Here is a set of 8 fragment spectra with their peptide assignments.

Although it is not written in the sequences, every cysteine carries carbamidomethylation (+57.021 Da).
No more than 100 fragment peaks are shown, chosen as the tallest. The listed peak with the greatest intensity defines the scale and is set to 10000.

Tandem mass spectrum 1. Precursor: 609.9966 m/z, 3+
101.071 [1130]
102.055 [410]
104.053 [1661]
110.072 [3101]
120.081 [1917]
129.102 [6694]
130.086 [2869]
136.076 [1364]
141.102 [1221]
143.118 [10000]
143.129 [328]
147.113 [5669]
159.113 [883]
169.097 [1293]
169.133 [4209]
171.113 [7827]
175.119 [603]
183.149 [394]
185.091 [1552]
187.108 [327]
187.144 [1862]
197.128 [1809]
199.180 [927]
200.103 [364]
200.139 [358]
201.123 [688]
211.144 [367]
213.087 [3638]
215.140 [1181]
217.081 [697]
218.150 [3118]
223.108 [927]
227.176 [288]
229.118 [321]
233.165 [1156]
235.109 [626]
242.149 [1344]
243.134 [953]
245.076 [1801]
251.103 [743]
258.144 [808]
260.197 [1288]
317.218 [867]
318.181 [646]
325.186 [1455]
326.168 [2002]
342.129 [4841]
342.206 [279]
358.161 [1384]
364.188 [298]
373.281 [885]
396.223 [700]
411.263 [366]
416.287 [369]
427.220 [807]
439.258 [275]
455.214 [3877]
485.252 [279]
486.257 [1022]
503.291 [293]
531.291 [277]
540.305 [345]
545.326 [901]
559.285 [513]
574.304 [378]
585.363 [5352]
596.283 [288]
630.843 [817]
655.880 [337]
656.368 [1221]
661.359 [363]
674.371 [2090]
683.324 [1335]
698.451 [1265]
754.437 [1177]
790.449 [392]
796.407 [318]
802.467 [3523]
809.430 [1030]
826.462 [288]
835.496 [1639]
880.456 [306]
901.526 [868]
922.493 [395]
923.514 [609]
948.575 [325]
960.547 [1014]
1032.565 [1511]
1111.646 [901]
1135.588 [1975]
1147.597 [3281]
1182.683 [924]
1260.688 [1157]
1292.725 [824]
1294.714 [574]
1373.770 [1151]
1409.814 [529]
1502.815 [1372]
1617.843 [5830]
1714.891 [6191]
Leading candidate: IPDEIIDMVKEEVVAK
Estimated probability: 0.99
Formula: C81H138N18O27S
Intensity explained: 47%
Backbone bonds with an ion: 15 of 15
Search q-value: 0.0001
Observed mass: 1826.968 Da
Peak assignments: E immonium at 102.055, M immonium at 104.053, y1-H2O at 129.102, y1-NH3 at 130.086, y1 at 147.113, y3 2+ at 159.113, a2 at 183.149, y2-H2O at 200.139, y2-NH3 at 201.123, b2 at 211.144, y2 at 218.150, y3 at 317.218, b3 at 326.168, internal PDE at 342.129, internal DEI at 358.161, y4 at 416.287, a4 at 427.220, b4 at 455.214, internal VKEE at 486.257, y5 at 545.326, y10 2+ at 574.304, y11 2+ at 630.843, y6-H2O at 656.368, y6 at 674.371, internal PDEIID at 683.324, b7 at 796.407, y7 at 802.467, y14 2+ at 809.430, y8 at 901.526, y9 at 1032.565, y10 at 1147.597, y11 at 1260.688, y12 at 1373.770, y13 at 1502.815, y14 at 1617.843, y15 at 1714.891

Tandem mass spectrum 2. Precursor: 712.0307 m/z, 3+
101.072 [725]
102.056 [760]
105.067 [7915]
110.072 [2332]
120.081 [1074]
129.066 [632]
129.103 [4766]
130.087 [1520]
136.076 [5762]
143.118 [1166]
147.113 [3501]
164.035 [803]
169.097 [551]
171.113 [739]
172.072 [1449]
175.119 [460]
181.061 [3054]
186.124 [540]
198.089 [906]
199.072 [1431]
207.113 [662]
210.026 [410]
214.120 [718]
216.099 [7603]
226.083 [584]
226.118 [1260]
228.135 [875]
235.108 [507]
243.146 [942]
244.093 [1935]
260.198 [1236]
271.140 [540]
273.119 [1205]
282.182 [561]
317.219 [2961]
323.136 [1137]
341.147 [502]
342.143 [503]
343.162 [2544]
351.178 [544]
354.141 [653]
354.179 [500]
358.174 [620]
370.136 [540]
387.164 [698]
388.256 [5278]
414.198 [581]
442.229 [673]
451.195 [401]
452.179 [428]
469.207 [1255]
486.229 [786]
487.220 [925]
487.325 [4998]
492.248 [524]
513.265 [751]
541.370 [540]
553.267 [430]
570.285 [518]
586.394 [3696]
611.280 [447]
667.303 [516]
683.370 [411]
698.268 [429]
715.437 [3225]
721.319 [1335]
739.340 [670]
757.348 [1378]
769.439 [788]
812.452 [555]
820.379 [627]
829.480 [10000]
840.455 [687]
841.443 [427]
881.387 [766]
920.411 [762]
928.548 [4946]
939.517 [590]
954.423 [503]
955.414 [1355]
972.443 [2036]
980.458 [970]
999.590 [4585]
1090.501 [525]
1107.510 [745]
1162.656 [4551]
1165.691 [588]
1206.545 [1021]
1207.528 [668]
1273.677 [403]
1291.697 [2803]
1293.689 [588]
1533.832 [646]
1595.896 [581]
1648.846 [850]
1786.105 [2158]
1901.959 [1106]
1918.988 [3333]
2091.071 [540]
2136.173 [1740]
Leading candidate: SQGNVDNKEYAVNEVVAGIK
Estimated probability: 0.99
Formula: C91H148N26O33
Intensity explained: 70%
Backbone bonds with an ion: 17 of 19
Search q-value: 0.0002
Observed mass: 2133.070 Da
Peak assignments: Q immonium at 101.072, E immonium at 102.056, internal AG at 129.066, y1-H2O at 129.103, y1-NH3 at 130.087, Y immonium at 136.076, internal AV-CO at 143.118, y1 at 147.113, internal AV at 171.113, internal GN at 172.072, internal NV-CO at 186.124, b2-H2O at 198.089, b2-NH3 at 199.072, internal YA-CO at 207.113, internal NV at 214.120, b2 at 216.099, internal NE-H2O at 226.083, internal VAG at 228.135, internal YA at 235.108, internal NK at 243.146, internal NE at 244.093, y2 at 260.198, internal GNV at 271.140, b3 at 273.119, y3 at 317.219, internal VNE at 343.162, internal DNK at 358.174, b4-NH3 at 370.136, b4 at 387.164, y4 at 388.256, internal AVNE at 414.198, internal VNEV at 442.229, b5-NH3 at 469.207, b5 at 486.229, y5 at 487.325, internal KEYA at 492.248, y6 at 586.394, y7 at 715.437, y8-NH3 at 812.452, y8 at 829.480, y9 at 928.548, b9-H2O at 954.423, b9-NH3 at 955.414, b9 at 972.443, y10 at 999.590, y11 at 1162.656, b11 at 1206.545, y12-H2O at 1273.677, y12 at 1291.697, y14 at 1533.832, y15 at 1648.846, y18-NH3 at 1901.959, y18 at 1918.988

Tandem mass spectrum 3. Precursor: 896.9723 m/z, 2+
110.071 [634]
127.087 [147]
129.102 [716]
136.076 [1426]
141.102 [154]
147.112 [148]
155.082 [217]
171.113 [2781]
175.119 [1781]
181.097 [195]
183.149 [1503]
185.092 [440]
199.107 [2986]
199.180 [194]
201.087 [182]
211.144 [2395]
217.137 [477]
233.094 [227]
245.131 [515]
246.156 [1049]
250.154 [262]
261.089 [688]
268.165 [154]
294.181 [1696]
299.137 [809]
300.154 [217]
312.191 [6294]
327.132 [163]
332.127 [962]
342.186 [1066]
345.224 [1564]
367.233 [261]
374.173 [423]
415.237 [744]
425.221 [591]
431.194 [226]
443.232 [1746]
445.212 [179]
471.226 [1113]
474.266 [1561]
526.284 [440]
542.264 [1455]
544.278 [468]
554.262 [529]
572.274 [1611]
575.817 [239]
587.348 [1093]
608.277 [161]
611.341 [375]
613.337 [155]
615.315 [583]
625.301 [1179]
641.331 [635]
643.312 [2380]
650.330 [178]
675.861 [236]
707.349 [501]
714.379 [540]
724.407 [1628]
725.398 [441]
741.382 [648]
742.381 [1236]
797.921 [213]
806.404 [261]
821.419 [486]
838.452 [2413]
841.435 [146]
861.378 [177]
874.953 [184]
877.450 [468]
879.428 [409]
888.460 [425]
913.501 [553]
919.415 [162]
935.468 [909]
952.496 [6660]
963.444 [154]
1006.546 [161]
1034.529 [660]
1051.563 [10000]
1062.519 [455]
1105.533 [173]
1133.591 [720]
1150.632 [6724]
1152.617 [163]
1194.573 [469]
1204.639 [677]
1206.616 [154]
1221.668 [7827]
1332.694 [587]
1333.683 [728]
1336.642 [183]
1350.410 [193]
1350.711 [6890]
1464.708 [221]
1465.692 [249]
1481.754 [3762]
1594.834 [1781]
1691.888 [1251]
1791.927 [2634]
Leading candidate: TPLMEAVVNNHLEVAR
Estimated probability: 0.99
Formula: C77H129N23O24S
Intensity explained: 87%
Backbone bonds with an ion: 15 of 15
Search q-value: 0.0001
Observed mass: 1791.930 Da
Peak assignments: H immonium at 110.071, a2 at 171.113, y1 at 175.119, b2-H2O at 181.097, internal PL-CO at 183.149, b2 at 199.107, internal EA at 201.087, internal PL at 211.144, internal LM-CO at 217.137, internal ME-CO at 233.094, internal LM at 245.131, y2 at 246.156, internal ME at 261.089, b3-H2O at 294.181, internal EAV at 300.154, b3 at 312.191, internal MEA at 332.127, internal PLM at 342.186, y3 at 345.224, internal LME at 374.173, a4 at 415.237, b4-H2O at 425.221, internal MEAV at 431.194, b4 at 443.232, internal LMEA at 445.212, internal PLME at 471.226, y4 at 474.266, y9 2+ at 526.284, internal PLMEA at 542.264, a5 at 544.278, b5-H2O at 554.262, b5 at 572.274, y10 2+ at 575.817, y5 at 587.348, y11 2+ at 611.341, a6 at 615.315, b6-H2O at 625.301, internal PLMEAV at 641.331, b6 at 643.312, y12 2+ at 675.861, y6 at 724.407, y13 2+ at 741.382, b7 at 742.381, y14 2+ at 797.921, y7-NH3 at 821.419, y7 at 838.452, precursor-NH3 2+ at 888.460, y8-NH3 at 935.468, y8 at 952.496, y9-NH3 at 1034.529, y9 at 1051.563, y10 at 1150.632, y11-NH3 at 1204.639, y11 at 1221.668, y12-H2O at 1332.694, y12-NH3 at 1333.683, y12 at 1350.711, y13 at 1481.754, y14 at 1594.834, y15 at 1691.888

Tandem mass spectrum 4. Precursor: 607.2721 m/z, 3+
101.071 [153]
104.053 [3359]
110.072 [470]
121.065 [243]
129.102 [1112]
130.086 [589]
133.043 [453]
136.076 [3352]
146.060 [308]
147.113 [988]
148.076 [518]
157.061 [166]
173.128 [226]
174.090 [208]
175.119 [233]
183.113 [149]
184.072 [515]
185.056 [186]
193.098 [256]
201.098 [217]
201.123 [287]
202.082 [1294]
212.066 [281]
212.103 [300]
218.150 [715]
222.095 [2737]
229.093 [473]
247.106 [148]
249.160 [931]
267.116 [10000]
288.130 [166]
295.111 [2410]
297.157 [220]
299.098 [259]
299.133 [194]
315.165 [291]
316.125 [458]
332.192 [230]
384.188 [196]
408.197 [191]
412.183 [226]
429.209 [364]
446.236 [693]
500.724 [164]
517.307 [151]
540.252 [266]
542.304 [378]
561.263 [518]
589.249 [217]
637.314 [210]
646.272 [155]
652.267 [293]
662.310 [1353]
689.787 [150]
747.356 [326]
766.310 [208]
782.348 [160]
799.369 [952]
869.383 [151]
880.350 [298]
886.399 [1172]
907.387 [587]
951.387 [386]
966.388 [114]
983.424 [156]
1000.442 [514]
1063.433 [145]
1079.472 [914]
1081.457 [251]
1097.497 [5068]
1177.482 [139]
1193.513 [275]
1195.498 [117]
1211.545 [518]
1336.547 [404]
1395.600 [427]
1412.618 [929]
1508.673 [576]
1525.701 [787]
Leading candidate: MYLSNNPNSHTDNNAK
Estimated probability: 0.99
Formula: C74H114N24O28S
Intensity explained: 76%
Backbone bonds with an ion: 13 of 15
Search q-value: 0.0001
Observed mass: 1818.794 Da
Peak assignments: M immonium at 104.053, H immonium at 110.072, y1-H2O at 129.102, y1-NH3 at 130.086, Y immonium at 136.076, y1 at 147.113, internal SN-H2O at 184.072, internal NN-CO at 201.098, y2-NH3 at 201.123, internal SN at 202.082, internal NP at 212.103, y2 at 218.150, internal NN at 229.093, a2 at 267.116, b2 at 295.111, internal PNS at 299.133, y3-NH3 at 315.165, internal SNN at 316.125, y3 at 332.192, b3 at 408.197, y4-NH3 at 429.209, y4 at 446.236, y9 2+ at 500.724, y10-H2O 2+ at 540.252, y5 at 561.263, internal PNSHTD at 652.267, y6 at 662.310, y7-NH3 at 782.348, y7 at 799.369, y8-NH3 at 869.383, y8 at 886.399, y9-NH3 at 983.424, y9 at 1000.442, y10 at 1097.497, y11 at 1211.545, y13-NH3 at 1395.600, y13 at 1412.618, y14-NH3 at 1508.673, y14 at 1525.701

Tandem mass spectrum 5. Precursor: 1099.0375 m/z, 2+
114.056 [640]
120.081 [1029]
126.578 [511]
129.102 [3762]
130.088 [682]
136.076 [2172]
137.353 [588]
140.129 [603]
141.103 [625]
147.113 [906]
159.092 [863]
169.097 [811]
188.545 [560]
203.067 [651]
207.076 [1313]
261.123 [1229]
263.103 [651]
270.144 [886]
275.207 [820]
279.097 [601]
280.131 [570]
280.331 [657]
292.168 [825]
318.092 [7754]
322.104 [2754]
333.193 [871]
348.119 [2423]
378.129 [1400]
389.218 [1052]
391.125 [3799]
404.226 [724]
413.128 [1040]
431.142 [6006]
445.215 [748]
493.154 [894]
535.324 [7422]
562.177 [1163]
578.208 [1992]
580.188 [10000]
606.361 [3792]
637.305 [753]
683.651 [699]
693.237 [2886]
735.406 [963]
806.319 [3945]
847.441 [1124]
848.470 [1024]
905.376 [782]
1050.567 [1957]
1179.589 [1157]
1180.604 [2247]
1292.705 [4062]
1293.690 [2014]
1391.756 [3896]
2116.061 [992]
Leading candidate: (ac)-ASDDFDIVIEAMLEAPYKK
Estimated probability: 0.99
Formula: C99H153N21O33S
Intensity explained: 63%
Backbone bonds with an ion: 12 of 18
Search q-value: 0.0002
Observed mass: 2196.060 Da
Peak assignments: b1 at 114.056, F immonium at 120.081, y1-H2O at 129.102, y1-NH3 at 130.088, Y immonium at 136.076, internal AP-CO at 141.103, y1 at 147.113, internal AP at 169.097, internal SD at 203.067, internal PY at 261.123, internal DF at 263.103, y2 at 275.207, internal YK at 292.168, internal SDD at 318.092, internal DDF at 378.129, internal PYK at 389.218, b4-H2O at 413.128, b4 at 431.142, internal IEAM at 445.215, internal DDFD at 493.154, y4 at 535.324, b5 at 578.208, y5 at 606.361, b6 at 693.237, y6 at 735.406, b7 at 806.319, b8 at 905.376, y9 at 1050.567, y11 at 1292.705, y12 at 1391.756

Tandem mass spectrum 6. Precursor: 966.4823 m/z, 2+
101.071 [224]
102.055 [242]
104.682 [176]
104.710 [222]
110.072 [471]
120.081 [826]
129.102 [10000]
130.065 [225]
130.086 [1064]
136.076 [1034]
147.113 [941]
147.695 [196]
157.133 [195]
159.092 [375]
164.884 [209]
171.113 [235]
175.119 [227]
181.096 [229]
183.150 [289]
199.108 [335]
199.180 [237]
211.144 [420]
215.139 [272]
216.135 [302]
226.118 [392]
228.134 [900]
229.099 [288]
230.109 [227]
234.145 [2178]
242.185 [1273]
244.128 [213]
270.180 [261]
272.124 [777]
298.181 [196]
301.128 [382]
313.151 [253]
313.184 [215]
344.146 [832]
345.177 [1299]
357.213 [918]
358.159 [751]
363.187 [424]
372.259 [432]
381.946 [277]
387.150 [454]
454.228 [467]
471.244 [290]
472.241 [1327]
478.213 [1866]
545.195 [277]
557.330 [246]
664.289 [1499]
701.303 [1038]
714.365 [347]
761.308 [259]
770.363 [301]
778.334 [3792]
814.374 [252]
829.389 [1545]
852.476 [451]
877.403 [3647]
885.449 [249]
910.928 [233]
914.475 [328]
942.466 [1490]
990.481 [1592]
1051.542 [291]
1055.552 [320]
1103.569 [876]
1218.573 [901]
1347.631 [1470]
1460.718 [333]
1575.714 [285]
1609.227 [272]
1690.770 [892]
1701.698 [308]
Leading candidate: IKDDLEDLIVNWDESK
Estimated probability: 0.99
Formula: C85H134N20O31
Intensity explained: 74%
Backbone bonds with an ion: 14 of 15
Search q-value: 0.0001
Observed mass: 1930.950 Da
Peak assignments: E immonium at 102.055, y1-H2O at 129.102, y1-NH3 at 130.086, y1 at 147.113, W immonium at 159.092, y2-H2O at 216.135, y2 at 234.145, b2 at 242.185, internal KD at 244.128, internal NW at 301.128, internal DDL at 344.146, y3-H2O at 345.177, b3 at 357.213, internal DLE at 358.159, y3 at 363.187, b4-H2O at 454.228, internal LEDL at 471.244, b4 at 472.241, y4 at 478.213, internal NWDE at 545.195, y5 at 664.289, b6 at 714.365, y6-NH3 at 761.308, y6 at 778.334, b7 at 829.389, y7 at 877.403, a8 at 914.475, b8 at 942.466, y8 at 990.481, b9 at 1055.552, y9 at 1103.569, y11 at 1347.631, y12 at 1460.718, y14 at 1690.770

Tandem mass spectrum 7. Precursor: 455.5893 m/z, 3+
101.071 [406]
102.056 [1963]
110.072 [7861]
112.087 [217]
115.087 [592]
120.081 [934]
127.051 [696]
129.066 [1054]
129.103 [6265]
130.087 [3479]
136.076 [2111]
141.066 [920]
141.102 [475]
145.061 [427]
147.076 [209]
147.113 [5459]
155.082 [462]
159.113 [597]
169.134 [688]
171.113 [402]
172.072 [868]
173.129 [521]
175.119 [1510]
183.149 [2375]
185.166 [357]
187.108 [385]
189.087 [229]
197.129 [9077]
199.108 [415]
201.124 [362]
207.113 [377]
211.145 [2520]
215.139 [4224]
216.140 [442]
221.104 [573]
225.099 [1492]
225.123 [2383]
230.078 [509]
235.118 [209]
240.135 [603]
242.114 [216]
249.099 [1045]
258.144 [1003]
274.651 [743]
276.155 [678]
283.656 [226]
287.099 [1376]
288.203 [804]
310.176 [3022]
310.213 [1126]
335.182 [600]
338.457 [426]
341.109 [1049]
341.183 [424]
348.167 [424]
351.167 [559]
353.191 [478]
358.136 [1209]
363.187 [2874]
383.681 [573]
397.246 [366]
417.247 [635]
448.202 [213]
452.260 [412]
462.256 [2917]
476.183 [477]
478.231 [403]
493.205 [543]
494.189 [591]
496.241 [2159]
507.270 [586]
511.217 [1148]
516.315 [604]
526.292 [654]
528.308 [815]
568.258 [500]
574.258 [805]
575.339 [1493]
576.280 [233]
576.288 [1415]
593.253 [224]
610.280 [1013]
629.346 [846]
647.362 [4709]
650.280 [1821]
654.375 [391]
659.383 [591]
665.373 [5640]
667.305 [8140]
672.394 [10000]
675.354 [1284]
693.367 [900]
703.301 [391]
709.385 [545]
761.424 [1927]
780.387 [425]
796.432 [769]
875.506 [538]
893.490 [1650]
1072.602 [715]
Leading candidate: HSKPGSVPLVSEK
Estimated probability: 0.99
Formula: C60H101N17O19
Intensity explained: 42%
Backbone bonds with an ion: 9 of 12
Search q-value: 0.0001
Observed mass: 1363.746 Da
Peak assignments: E immonium at 102.056, H immonium at 110.072, y1-H2O at 129.103, y1-NH3 at 130.087, y1 at 147.113, b2 at 225.099, internal PGS at 242.114, y2-H2O at 258.144, y2 at 276.155, internal VPL at 310.213, b3-H2O at 335.182, internal PGSV at 341.183, b3 at 353.191, y3 at 363.187, internal SVPL at 397.246, b9 2+ at 452.260, y4 at 462.256, b5 at 507.270, internal PLVSE at 526.292, y5 at 575.339, b6-H2O at 576.288, y6-H2O at 654.375, a7 at 665.373, y6 at 672.394, b7-H2O at 675.354, b7 at 693.367

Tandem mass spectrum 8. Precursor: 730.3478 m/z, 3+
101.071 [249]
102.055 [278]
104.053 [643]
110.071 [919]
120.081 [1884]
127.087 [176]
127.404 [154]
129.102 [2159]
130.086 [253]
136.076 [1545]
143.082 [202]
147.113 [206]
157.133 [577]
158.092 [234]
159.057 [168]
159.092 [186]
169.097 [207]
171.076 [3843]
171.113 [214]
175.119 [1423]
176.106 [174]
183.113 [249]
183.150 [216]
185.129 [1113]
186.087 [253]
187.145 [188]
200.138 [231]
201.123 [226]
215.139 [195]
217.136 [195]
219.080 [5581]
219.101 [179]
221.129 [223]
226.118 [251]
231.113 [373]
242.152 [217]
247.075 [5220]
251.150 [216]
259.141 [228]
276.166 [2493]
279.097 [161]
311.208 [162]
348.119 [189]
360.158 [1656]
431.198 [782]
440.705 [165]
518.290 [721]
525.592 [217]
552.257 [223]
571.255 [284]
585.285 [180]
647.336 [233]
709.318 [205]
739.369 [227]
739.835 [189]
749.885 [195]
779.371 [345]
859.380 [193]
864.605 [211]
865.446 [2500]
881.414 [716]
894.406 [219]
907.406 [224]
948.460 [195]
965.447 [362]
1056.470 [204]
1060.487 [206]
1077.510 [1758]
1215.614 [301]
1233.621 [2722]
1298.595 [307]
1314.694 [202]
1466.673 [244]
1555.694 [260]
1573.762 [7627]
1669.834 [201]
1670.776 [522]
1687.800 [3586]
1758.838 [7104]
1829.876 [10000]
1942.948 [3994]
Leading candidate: DMLAANPQDRPDAFELETR
Estimated probability: 0.99
Formula: C92H145N27O33S
Intensity explained: 77%
Backbone bonds with an ion: 12 of 18
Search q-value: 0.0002
Observed mass: 2188.022 Da
Peak assignments: Q immonium at 101.071, E immonium at 102.055, M immonium at 104.053, F immonium at 120.081, internal AA at 143.082, internal LA-CO at 157.133, y1-NH3 at 158.092, y1 at 175.119, internal LA at 185.129, internal AN at 186.087, a2 at 219.080, internal PQ at 226.118, b2 at 247.075, y2-NH3 at 259.141, y2 at 276.166, b3 at 360.158, b4 at 431.198, y4 at 518.290, y5 at 647.336, y7 at 865.446, y9-NH3 at 1060.487, y9 at 1077.510, y10-H2O at 1215.614, y10 at 1233.621, y13 at 1573.762, y14-NH3 at 1670.776, y14 at 1687.800, y15 at 1758.838, y16 at 1829.876, y17 at 1942.948

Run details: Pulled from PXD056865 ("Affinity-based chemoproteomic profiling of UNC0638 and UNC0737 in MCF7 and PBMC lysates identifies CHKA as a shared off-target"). The sample originates from Homo sapiens. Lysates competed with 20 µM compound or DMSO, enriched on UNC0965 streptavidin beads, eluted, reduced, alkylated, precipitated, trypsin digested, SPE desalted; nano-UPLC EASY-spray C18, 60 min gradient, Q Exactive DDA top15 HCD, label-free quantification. Enzyme used for proteolysis: trypsin. Analysis was carried out on Q Exactive. Note that fragments of known charge are reported as if singly charged.